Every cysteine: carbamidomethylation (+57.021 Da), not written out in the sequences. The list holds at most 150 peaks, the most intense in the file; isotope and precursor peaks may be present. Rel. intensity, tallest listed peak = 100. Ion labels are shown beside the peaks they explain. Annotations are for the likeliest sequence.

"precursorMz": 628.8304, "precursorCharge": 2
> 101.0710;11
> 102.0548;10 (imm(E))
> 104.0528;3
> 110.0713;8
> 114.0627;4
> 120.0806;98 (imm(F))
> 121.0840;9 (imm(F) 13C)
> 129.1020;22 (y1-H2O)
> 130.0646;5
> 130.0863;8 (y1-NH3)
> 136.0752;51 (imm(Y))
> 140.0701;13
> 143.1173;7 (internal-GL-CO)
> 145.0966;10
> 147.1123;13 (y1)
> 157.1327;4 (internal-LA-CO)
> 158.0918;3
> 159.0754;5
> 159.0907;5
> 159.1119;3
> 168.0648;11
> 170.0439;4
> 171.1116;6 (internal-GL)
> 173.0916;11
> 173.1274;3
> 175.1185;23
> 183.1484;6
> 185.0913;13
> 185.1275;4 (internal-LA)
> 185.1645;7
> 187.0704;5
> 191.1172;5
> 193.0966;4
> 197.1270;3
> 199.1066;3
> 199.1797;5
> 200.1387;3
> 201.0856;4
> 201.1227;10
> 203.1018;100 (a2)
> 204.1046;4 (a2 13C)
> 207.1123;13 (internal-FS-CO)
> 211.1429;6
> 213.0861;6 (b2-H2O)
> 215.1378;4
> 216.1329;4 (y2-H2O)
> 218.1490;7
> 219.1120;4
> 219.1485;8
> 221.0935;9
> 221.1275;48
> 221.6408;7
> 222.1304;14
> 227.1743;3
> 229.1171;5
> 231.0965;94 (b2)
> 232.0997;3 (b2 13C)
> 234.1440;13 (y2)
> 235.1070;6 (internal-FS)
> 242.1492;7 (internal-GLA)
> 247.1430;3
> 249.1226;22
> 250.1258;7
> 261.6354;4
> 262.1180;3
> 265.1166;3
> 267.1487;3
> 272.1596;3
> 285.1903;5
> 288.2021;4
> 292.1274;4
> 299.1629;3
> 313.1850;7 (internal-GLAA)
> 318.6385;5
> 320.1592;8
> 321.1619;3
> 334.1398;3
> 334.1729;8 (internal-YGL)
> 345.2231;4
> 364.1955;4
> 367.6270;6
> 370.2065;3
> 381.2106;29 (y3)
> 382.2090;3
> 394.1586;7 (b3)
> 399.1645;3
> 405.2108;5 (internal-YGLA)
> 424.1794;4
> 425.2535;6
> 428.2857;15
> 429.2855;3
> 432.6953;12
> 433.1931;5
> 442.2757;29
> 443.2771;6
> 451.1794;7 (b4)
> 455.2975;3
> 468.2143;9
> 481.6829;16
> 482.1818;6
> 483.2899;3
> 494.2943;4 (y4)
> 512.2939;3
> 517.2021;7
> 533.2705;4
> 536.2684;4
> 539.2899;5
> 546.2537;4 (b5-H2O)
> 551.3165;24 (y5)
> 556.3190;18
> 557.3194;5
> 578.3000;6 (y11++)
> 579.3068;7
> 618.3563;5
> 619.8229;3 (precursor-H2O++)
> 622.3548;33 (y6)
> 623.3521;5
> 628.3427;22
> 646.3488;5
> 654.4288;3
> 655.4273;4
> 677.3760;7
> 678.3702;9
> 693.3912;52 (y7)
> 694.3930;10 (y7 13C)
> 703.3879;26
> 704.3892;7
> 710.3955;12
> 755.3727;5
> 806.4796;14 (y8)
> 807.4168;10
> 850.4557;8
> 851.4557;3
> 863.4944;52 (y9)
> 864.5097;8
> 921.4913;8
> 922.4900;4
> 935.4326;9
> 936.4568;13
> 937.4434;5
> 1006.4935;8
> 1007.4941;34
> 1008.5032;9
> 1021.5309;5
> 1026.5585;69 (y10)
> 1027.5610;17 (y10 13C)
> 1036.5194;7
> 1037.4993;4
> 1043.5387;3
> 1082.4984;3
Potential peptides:
* TEYGLAAGIFSK	0.99
Mods: none | Molecular formula: C58H89N13O18 | Calculated mass: 1255.6449 Da | Matched intensity: 50% | Bond coverage: 11 of 11 | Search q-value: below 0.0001 | Protein match: Aldehyde dehydrogenase domain-containing protein (AXG93_3825s1230, A0A176W9A7) | Position in protein: 476-487 | Precursor neutral mass: 1255.646 Da

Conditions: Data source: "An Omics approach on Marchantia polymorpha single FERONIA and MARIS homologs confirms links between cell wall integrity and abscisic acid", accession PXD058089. Organism: Marchantia polymorpha. Conditions of this sample: run type: fraction series; material: thallus with rhizoids; pooled conditions: Tak-1, Tak-2, Mpfer-1, Mpmri-1; extract: strong cation exchange fractionation; fraction: SCX fraction 8. For digestion, trypsin was used. Data were collected with HCD fragmentation on Q Exactive Plus.